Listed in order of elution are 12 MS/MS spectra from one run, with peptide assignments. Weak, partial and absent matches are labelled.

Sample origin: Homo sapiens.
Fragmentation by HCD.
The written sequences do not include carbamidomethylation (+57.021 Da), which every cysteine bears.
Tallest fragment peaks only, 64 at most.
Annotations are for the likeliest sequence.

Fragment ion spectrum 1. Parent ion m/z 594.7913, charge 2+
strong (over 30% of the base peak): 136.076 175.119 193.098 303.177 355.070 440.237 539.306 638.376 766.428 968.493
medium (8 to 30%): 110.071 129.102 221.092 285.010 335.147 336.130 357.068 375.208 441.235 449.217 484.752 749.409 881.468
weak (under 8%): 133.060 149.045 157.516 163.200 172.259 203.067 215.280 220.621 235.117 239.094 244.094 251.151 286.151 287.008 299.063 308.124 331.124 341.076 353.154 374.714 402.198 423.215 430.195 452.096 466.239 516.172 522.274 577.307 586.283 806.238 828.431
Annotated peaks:
- y1+, 175.119
- y2+, 303.177
- y3+, 440.237
- y4+, 539.306
- y5+, 638.376
- y6+, 766.428
- y7+, 881.468
- y7++, 441.235
- y8+, 968.493
- y8++, 484.752
- b2+, 221.092
- b3+, 308.124
- y2-NH3+, 286.151
- y3-NH3+, 423.215
- y4-NH3+, 522.274
- y6-NH3+, 749.409
- y6-NH3++, 375.208
- a2+, 193.098
- precursor-NH3++, 586.283
- int. SD, 203.067
- int. DQ, 244.094
- int. SDQ, 331.124
- int. SDQV, 430.195
- imm. H, 110.071
- imm. Y, 136.076
Proposed sequence: GYSDQVVHQR
Estimated confidence: confident, 99%

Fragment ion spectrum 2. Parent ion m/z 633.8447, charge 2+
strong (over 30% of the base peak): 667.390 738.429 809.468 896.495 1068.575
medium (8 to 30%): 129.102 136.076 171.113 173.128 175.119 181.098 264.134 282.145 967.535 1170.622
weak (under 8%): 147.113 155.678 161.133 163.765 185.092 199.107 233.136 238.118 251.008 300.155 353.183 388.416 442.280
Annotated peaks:
- y1+, 175.119
- y4+, 442.280
- y6+, 667.390
- y7+, 738.429
- y8+, 809.468
- y9+, 896.495
- y10+, 967.535
- y11+, 1068.575
- b2+, 199.107
- b3+, 300.155
- b2-H2O+, 181.098
- b3-H2O+, 282.145
- b4-H2O+, 353.183
- a2+, 171.113
Proposed sequence: PTTASAAPQGPLR
Estimated confidence: confident, 99%

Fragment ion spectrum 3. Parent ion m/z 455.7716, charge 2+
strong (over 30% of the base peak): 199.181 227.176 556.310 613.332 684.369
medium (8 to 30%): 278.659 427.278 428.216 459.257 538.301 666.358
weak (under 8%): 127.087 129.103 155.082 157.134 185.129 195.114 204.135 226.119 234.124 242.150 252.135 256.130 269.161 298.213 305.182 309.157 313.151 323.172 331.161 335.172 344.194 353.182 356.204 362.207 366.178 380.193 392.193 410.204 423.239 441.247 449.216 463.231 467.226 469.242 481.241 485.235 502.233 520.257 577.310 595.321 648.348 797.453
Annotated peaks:
- y2+, 204.135
- y3+, 305.182
- y4+, 362.207
- y5+, 459.257
- y6+, 556.310
- y6++, 278.659
- y7+, 613.332
- y8+, 684.369
- y9+, 797.453
- b2+, 227.176
- b3+, 298.213
- y1-H2O+, 129.103
- y4-H2O+, 344.194
- y5-H2O+, 441.247
- y6-H2O+, 538.301
- y7-H2O+, 595.321
- y8-H2O+, 666.358
- a2+, 199.181
- int. GP-CO, 127.087
- int. GP, 155.082
- int. LA-CO, 157.134
- int. LA, 185.129
- int. PP, 195.114
- int. AGP, 226.119
- int. LAG, 242.150
- int. GPP, 252.135
- int. PGT, 256.130
- int. GPPG, 309.157
- int. PGTG, 313.151
- int. AGPP, 323.172
- int. PPGT, 353.182
- int. PPGTG, 410.204
Proposed sequence: LLAGPPGTGK
Estimated confidence: tentative, 50%
Other candidates: IIAGPPGTGK, tentative, 50%
Mass alone cannot separate the I and L versions.

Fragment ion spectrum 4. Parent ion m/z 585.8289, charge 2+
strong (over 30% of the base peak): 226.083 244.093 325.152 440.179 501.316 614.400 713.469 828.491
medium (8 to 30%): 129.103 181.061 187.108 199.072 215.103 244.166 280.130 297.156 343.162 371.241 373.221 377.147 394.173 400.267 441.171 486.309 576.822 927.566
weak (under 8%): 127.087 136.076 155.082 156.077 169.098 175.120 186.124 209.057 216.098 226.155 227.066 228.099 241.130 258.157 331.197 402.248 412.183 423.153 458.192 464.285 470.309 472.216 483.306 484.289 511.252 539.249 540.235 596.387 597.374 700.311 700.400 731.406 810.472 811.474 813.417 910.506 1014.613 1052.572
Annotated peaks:
- y2+, 244.166
- y3+, 400.267
- y4+, 501.316
- y5+, 614.400
- y6+, 713.469
- y7+, 828.491
- y8+, 927.566
- y8++, 464.285
- b2+, 244.093
- b3+, 343.162
- b4+, 458.192
- y1-H2O+, 129.103
- y2-H2O+, 226.155
- y4-H2O+, 483.306
- y4-NH3+, 484.289
- y5-H2O+, 596.387
- y5-NH3+, 597.374
- y7-NH3+, 811.474
- b2-H2O+, 226.083
- b2-NH3+, 227.066
- b3-H2O+, 325.152
- b4-H2O+, 440.179
- b5-H2O+, 539.249
- b5-NH3+, 540.235
- a2+, 216.098
- precursor-H2O++, 576.822
- int. VD-CO, 187.108
- int. VD, 215.103
- int. TR, 258.157
- int. ITR, 371.241
- int. VITR, 470.309
Proposed sequence: ENVDVITRPK
Estimated confidence: confident, 99%

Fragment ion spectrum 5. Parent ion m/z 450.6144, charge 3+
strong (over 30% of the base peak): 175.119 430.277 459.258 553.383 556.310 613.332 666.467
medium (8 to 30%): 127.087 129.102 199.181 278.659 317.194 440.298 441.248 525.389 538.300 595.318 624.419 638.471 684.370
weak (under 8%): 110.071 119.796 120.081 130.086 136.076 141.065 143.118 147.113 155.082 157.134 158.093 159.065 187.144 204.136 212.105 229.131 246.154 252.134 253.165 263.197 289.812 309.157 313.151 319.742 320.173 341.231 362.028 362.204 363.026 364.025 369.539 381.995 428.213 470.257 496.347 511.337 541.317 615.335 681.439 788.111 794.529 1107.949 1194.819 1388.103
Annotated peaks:
- y1+, 175.119
- y1-NH3+, 158.093
Proposed sequence: RKRPQAGPKRR
Estimated confidence: tentative, 60%

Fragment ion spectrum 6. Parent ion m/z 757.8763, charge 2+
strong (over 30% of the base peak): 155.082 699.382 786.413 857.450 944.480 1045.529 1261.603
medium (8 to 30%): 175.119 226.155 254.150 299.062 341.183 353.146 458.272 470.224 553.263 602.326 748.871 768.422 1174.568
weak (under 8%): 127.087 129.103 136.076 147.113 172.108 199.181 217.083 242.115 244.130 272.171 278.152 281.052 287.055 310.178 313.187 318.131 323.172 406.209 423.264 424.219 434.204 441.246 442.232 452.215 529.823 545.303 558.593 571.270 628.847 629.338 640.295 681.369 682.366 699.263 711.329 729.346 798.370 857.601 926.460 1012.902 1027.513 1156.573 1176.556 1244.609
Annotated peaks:
- y1+, 175.119
- y4+, 458.272
- y5+, 545.303
- y6+, 602.326
- y7+, 699.382
- y8+, 786.413
- y9+, 857.450
- y10+, 944.480
- y11+, 1045.529
- y12+, 1174.568
- y13+, 1261.603
- b2+, 155.082
- b3+, 254.150
- b4+, 341.183
- b5+, 470.224
- b6+, 571.270
- b8+, 729.346
- y4-NH3+, 441.246
- y7-H2O+, 681.369
- y10-H2O+, 926.460
- y11-H2O+, 1027.513
- y12-H2O+, 1156.573
- b4-H2O+, 323.172
- b5-H2O+, 452.215
- b6-H2O+, 553.263
- b7-H2O+, 640.295
- b8-H2O+, 711.329
- b9-H2O+, 798.370
- a2+, 127.087
- a3+, 226.155
- a4+, 313.187
- a5+, 442.232
- precursor-H2O++, 748.871
- int. SE, 217.083
- int. SPG, 242.115
- int. GVS, 244.130
- int. SET, 318.131
Proposed sequence: PGVSETSASPGSPSVR
Estimated confidence: confident, 99%

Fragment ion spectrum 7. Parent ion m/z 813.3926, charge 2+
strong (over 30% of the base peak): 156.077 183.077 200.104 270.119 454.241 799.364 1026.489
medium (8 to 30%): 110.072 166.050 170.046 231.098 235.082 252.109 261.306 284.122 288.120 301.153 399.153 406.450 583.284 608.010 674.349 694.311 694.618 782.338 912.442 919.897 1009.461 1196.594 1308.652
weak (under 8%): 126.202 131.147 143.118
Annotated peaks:
- y1+, 156.077
- y2+, 270.119
- y4+, 454.241
- y5+, 583.284
- y7+, 799.364
- y8+, 912.442
- y9+, 1026.489
- y11+, 1196.594
- b2+, 200.104
- b3+, 301.153
- y2-H2O+, 252.109
- y6-H2O+, 694.311
- y7-NH3+, 782.338
- y9-NH3+, 1009.461
- b2-NH3+, 183.077
- b3-NH3+, 284.122
- int. TE, 231.098
- int. TEG, 288.120
- imm. H, 110.072
Proposed sequence: AQTEGINISEEALNH
Estimated confidence: confident, 99%

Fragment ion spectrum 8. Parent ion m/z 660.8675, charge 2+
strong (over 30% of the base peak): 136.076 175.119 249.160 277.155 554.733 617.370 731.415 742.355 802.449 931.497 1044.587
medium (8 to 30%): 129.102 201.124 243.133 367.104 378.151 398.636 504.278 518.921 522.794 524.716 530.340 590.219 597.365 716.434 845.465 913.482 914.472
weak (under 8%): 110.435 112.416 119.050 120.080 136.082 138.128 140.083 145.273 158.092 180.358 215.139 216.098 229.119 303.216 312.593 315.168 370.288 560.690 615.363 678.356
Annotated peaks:
- y1+, 175.119
- y2+, 303.216
- y5+, 530.340
- y6+, 617.370
- y7+, 731.415
- y8+, 802.449
- y9+, 931.497
- y10+, 1044.587
- y10++, 522.794
- b2+, 277.155
- y1-NH3+, 158.092
- y9-H2O+, 913.482
- y9-NH3+, 914.472
- a2+, 249.160
- int. IE-CO, 215.139
- int. SGA, 216.098
- int. IE, 243.133
- int. SGAV, 315.168
- imm. Y, 136.076
Proposed sequence: IYIEANSGAVKR
Estimated confidence: confident, 99%

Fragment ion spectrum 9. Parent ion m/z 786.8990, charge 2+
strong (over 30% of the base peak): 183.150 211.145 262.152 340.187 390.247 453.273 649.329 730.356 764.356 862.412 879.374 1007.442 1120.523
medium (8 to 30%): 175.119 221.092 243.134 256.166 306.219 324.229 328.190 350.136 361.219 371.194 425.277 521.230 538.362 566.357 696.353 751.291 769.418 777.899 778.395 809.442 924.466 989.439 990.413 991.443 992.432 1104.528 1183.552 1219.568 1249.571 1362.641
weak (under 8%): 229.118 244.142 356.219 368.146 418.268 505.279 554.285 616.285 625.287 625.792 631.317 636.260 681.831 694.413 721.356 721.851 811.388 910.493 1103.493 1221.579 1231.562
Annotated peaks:
- y3+, 390.247
- y4+, 505.279
- y6+, 649.329
- y7+, 764.356
- y8+, 879.374
- y9+, 1007.442
- y10+, 1120.523
- y11+, 1249.571
- y11++, 625.287
- y12++, 681.831
- y13++, 730.356
- b2+, 211.145
- b3+, 324.229
- b4+, 453.273
- b5+, 566.357
- b6+, 694.413
- b7+, 809.442
- b8+, 924.466
- b11+, 1183.552
- y6-H2O+, 631.317
- y9-H2O+, 989.439
- y9-NH3+, 990.413
- y10-NH3+, 1103.493
- y11-H2O+, 1231.562
- y11-H2O++, 616.285
- y13-H2O++, 721.356
- b3-H2O+, 306.219
- a2+, 183.150
- a4+, 425.277
- a5+, 538.362
- precursor-H2O++, 777.899
- int. LE, 243.134
- int. SR, 244.142
- int. PLE, 340.187
- int. LEL, 356.219
- int. ELQ, 371.194
- precursor-H2O++ M+1, 778.395
Proposed sequence: LPLELQDDGSDSRK
Estimated confidence: confident, 99%

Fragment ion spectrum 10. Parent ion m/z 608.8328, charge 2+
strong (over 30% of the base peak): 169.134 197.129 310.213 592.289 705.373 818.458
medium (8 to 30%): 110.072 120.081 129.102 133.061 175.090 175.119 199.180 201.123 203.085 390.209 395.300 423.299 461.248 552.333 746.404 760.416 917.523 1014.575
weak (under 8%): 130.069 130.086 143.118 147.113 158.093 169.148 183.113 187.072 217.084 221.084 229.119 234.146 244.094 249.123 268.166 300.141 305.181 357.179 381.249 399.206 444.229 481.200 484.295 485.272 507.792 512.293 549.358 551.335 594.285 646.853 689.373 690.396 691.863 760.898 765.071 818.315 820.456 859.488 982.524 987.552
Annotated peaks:
- y1+, 175.119
- y3+, 390.209
- y4+, 461.248
- y5+, 592.289
- y6+, 705.373
- y7+, 818.458
- y8+, 917.523
- y9+, 1014.575
- y9++, 507.792
- b2+, 203.085
- b3+, 300.141
- b4+, 399.206
- b5+, 512.293
- y1-NH3+, 158.093
- a2+, 175.090
- a5+, 484.295
- int. PV-CO, 169.134
- int. PV, 197.129
- int. APV, 268.166
- int. PVL, 310.213
- int. APVL, 381.249
- int. PVLI, 423.299
Proposed sequence: MAPVLIMATNR
Estimated confidence: confident, 99%

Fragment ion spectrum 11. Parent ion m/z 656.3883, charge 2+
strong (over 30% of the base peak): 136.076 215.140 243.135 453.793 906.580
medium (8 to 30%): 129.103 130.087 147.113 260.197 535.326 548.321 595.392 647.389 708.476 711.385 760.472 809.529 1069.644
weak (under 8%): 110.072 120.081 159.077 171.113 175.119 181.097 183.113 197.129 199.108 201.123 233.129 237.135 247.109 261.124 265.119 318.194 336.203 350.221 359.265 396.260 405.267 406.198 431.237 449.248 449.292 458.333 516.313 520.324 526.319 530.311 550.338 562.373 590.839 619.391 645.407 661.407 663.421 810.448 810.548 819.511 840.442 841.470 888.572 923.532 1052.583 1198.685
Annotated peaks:
- y1+, 147.113
- y2+, 260.197
- y3+, 359.265
- y4+, 458.333
- y5+, 595.392
- y6+, 708.476
- y7+, 809.529
- y7++, 405.267
- y8+, 906.580
- y8++, 453.793
- y9+, 1069.644
- y9++, 535.326
- y10+, 1198.685
- b2+, 243.135
- b3+, 406.198
- b9+, 1052.583
- y1-H2O+, 129.103
- y1-NH3+, 130.087
- y7-H2O++, 396.260
- y8-H2O+, 888.572
- y9-H2O++, 526.319
- y10-H2O++, 590.839
- a2+, 215.140
- precursor-H2O++, 647.389
- int. PT-CO, 171.113
- int. PT-H2O, 181.097
- int. PT, 199.108
- int. YP-CO, 233.129
- int. HV, 237.135
- int. YP, 261.124
- int. HVV, 336.203
- int. LHV, 350.221
- int. LHVV, 449.292
- int. PTLHV, 548.321
- imm. H, 110.072
- imm. Y, 136.076
Proposed sequence: IEYPTLHVVLK
Estimated confidence: confident, 99%

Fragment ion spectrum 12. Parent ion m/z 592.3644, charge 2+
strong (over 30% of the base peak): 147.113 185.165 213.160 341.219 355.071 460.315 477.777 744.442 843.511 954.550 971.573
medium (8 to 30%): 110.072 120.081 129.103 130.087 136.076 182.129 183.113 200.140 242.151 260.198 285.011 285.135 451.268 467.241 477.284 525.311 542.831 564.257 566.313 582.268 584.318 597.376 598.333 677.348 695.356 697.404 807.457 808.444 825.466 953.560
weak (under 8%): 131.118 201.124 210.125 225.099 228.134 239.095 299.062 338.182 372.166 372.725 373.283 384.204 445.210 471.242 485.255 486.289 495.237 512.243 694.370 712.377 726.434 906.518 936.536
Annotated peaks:
- y1+, 147.113
- y2+, 260.198
- y3+, 373.283
- y4+, 460.315
- y5+, 597.376
- y6+, 744.442
- y6++, 372.725
- y7+, 843.511
- y8+, 971.573
- y8++, 486.289
- y9++, 542.831
- b2+, 213.160
- b3+, 341.219
- y1-H2O+, 129.103
- y1-NH3+, 130.087
- y6-H2O+, 726.434
- y8-H2O+, 953.560
- y8-NH3+, 954.550
- y8-H2O++, 477.284
- y8-NH3++, 477.777
- b8-H2O+, 906.518
- a2+, 185.165
- int. SL-H2O, 183.113
- int. QV-CO, 200.140
- int. SL, 201.124
- int. HS, 225.099
- int. QV, 228.134
- int. LQ, 242.151
- int. FH, 285.135
- int. HSL, 338.182
- int. FHS, 372.166
- int. VFH, 384.204
- int. HSLL, 451.268
- int. FHSL, 485.255
- imm. H, 110.072
- imm. F, 120.081
Proposed sequence: VLQVFHSLLK
Estimated confidence: confident, 99%